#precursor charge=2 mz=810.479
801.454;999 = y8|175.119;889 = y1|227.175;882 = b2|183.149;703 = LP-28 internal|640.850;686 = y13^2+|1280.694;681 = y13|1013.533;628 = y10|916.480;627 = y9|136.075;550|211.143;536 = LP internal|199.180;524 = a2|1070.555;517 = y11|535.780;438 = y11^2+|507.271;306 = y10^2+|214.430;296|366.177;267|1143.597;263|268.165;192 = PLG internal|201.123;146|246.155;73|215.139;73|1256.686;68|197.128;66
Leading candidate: IILPLGPDGGASQILR (prob. 90%)
Formula: C73H126N20O21; Cleavages seen: 7 of 15; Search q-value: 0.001; Order not fixed by the main ion series: P4-L5, G9-L15

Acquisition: Recorded for this sample: organism: Homo sapiens (ancient); material: dental calculus; extract: demineralized, SP3 protein extraction. The protease used was trypsin. For these measurements the instrument was Q Exactive.